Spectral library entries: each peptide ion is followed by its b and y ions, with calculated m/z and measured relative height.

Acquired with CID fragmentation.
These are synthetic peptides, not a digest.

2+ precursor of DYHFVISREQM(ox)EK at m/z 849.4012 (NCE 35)
416.16|40.0 (b3);563.22|40.0 (b4);638.31|13.3 (b10^2)
662.29|46.7 (b5);680.29|6.7 (y5);710.36|46.7 (y11^2)
711.83|20.0 (b11^2);775.38|26.7 (b6);776.35|53.3 (b12^2)
791.89|100.0 (y12^2);836.39|6.7 (y6);923.43|33.3 (y7)
1018.51|20.0 (b8);1036.51|40.0 (y8);1135.58|40.0 (y9)
1147.55|26.7 (b9);1275.61|20.0 (b10);1282.65|26.7 (y10)

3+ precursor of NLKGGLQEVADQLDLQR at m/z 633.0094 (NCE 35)
228.13|3.0 (b2);303.18|19.0 (y2);356.23|12.0 (b3)
386.72|4.0 (y6^2);416.26|26.0 (y3);420.73|19.0 (b8^2)
444.23|9.0 (y7^2);470.27|46.0 (b5);479.75|11.0 (y8^2)
505.79|26.0 (b10^2);529.29|5.0 (y9^2);531.29|93.0 (y4)
563.30|18.0 (b11^2);583.36|5.0 (b6);593.81|2.0 (y10^2)
627.33|1.0 (b12^2);644.37|44.0 (y5);657.84|2.0 (y11^2)
683.87|100.0 (b13^2);711.41|7.0 (b7);714.38|1.0 (y12^2)
741.38|50.0 (b14^2);742.89|10.0 (y13^2);771.40|4.0 (y14^2)
772.43|17.0 (y6);797.93|36.0 (b15^2);835.45|6.0 (y15^2)
840.46|28.0 (b8);861.95|46.0 (b16^2);887.46|40.0 (y7)
939.53|16.0 (b9);958.50|31.0 (y8);1010.56|8.0 (b10)
1057.56|2.0 (y9);1125.59|6.0 (b11)

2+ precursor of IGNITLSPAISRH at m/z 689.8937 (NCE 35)
285.16|15.0 (b3);312.18|2.0 (y2);340.70|1.0 (y6^2)
398.24|6.0 (b4);399.21|18.0 (y3);491.28|4.0 (y9^2)
499.29|9.0 (b5);512.29|6.0 (y4);547.82|4.0 (y10^2)
583.33|4.0 (y5);604.84|6.0 (y11^2);612.37|17.0 (b6)
633.35|15.0 (y12^2);680.38|92.0 (y6);699.40|4.0 (b7)
767.42|100.0 (y7);867.49|3.0 (b9);880.50|44.0 (y8)
980.58|8.0 (b10);981.55|78.0 (y9);1094.63|5.0 (y10)
1223.71|13.0 (b12)

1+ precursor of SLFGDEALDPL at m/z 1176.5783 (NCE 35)
520.24|2.0 (b5);649.28|3.0 (b6);657.35|2.0 (y6)
720.32|9.0 (b7);833.40|16.0 (b8);948.43|100.0 (b9)
976.46|3.0 (y9);1045.48|7.0 (b10)

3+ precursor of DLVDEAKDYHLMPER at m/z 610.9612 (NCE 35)
201.11|13.5 (y3^2);229.12|9.6 (b2);328.19|3.8 (b3)
391.70|11.5 (y6^2);401.21|17.3 (y3);443.21|1.9 (b4)
473.23|71.1 (y7^2);525.24|13.5 (b9^2);530.75|7.7 (y8^2)
532.25|32.7 (y4);572.26|25.0 (b5);593.77|100.0 (b10^2)
594.80|19.2 (y9^2);630.31|13.5 (y10^2);643.29|3.8 (b6)
645.34|40.4 (y5);650.31|11.5 (b11^2);694.84|17.3 (y11^2)
715.83|5.8 (b12^2);752.35|73.1 (y12^2);771.39|5.8 (b7)
782.40|3.8 (y6);801.88|57.7 (y13^2);828.88|9.6 (b14^2)
858.42|1.9 (y14^2);886.42|57.7 (b8);945.46|3.8 (y7)
1049.48|5.8 (b9)

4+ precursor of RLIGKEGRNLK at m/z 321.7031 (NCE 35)
130.60|19.2 (y2^2);147.11|12.8 (y1);260.20|2.1 (y2)
270.19|89.4 (b2);282.17|6.4 (y7^3);284.70|10.6 (b5^2)
294.18|91.5 (y5^2);301.18|38.3 (y8^3);304.19|12.8 (b8^3)
338.87|6.4 (y9^3);342.21|42.6 (b9^3);349.22|25.5 (b6^2)
358.71|57.5 (y6^2);374.24|27.7 (y3);379.90|51.1 (b10^3)
383.28|29.8 (b3);422.75|53.2 (y7^2);440.30|38.3 (b4)
451.26|100.0 (y8^2);507.81|8.5 (y9^2);512.80|8.5 (b9^2)
568.39|6.4 (b5);569.35|4.3 (b10^2);587.36|4.3 (y5)

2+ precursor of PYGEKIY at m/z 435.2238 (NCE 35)
182.08|28.0 (y1);261.12|33.0 (b2);295.17|13.0 (y2)
305.17|2.0 (y5^2);318.14|3.0 (b3);344.69|24.0 (b6^2)
386.70|1.0 (y6^2);423.26|4.0 (y3);447.19|9.0 (b4)
552.30|3.0 (y4);575.28|23.0 (b5);609.32|100.0 (y5)
688.37|31.0 (b6);772.39|35.0 (y6)

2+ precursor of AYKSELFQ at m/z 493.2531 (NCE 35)
147.08|10.0 (y1);235.11|22.0 (b2);294.14|17.0 (y2)
363.20|5.0 (b3);376.20|13.0 (y6^2);407.23|6.0 (y3)
420.22|2.0 (b7^2);450.23|12.0 (b4);457.73|4.0 (y7^2)
536.27|7.0 (y4);579.28|7.0 (b5);623.30|13.0 (y5)
692.36|17.0 (b6);751.40|100.0 (y6);839.43|35.0 (b7)

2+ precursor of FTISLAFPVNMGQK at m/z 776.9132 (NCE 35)
332.19|5.0 (y3);387.20|1.0 (y7^2);449.24|4.0 (b4)
463.23|9.0 (y4);562.32|8.0 (b5);577.28|18.0 (y5)
596.31|1.0 (y11^2);633.36|16.0 (b6);652.86|7.0 (y12^2)
676.34|4.0 (y6);703.38|1.0 (y13^2);920.47|100.0 (y8)
976.55|5.0 (b9);991.50|69.0 (y9);1090.59|2.0 (b10)
1104.59|10.0 (y10);1191.62|12.0 (y11);1221.63|4.0 (b11)
1278.66|1.0 (b12);1304.70|1.0 (y12);1406.71|4.0 (b13)

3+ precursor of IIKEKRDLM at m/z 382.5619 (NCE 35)
150.06|3.0 (y1);227.18|5.0 (b2);263.14|4.0 (y2)
331.69|11.0 (y5^2);355.27|9.0 (b3);396.21|2.0 (y6^2)
442.27|17.0 (b7^2);460.26|100.0 (y7^2);484.31|4.0 (b4)
498.81|14.0 (b8^2);516.80|49.0 (y8^2);534.27|1.0 (y4)
791.41|2.0 (y6)